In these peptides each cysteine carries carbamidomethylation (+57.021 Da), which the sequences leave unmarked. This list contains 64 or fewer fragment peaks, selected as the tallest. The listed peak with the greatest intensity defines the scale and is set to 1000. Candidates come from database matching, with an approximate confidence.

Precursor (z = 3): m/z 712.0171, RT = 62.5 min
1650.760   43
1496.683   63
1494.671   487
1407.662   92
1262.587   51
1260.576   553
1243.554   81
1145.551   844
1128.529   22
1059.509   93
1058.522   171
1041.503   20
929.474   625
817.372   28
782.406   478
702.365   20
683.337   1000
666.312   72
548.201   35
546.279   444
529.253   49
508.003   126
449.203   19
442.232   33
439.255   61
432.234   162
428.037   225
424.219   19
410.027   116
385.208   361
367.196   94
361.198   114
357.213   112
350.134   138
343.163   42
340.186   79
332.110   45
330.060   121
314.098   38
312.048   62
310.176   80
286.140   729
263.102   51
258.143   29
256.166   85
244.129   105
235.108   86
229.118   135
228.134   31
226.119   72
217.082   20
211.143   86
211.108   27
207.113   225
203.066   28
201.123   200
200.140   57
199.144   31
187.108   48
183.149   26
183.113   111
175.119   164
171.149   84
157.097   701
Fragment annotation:
ion	m/z
y5	683.34
y9	1145.55
b3	286.14
b2	157.10
y7	929.47
y10	1260.58
y12	1494.67
y6	782.41
y4	546.28
b4	385.21
int SF-CO	207.11
int VE-CO	201.12
y8	1058.52
y1	175.12
y3	432.23
int SFD	350.13
int VE	229.12
y2	361.20
a4	357.21
int GVS	244.13
b4-H2O	367.20
int SF	235.11
int VVG	256.17
int VV-CO	171.15
y10-NH3	1243.55
int GVS-H2O	226.12
y5-NH3	666.31
int FD	263.10
y4-NH3	529.25
int VS	187.11
int DSE	332.11
y14	1650.76
int DSE-H2O	314.10
int VV	199.14
a3	258.14
int DS	203.07
y14-NH3++	817.37
int VE-H2O	211.11
y9-NH3	1128.53
int SE	217.08
int VSFD	449.20
Peptide matches: {"GVEVVGVSFDSEFVHNAWR": "99%"}
Modified residues: none
Calculated monoisotopic mass: 2133.0280 Da
Precursor error: +0.7 ppm
Matched intensity: 84%
Residues the ladder does not order: G1-V2, G6-V7, S8-F9

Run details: Runs appear to be phosphoproteomic analyses (HAMMOC phosphopeptide enrichment) of Klebsiella pneumoniae and a magA-related sample. The digesting enzyme was trypsin.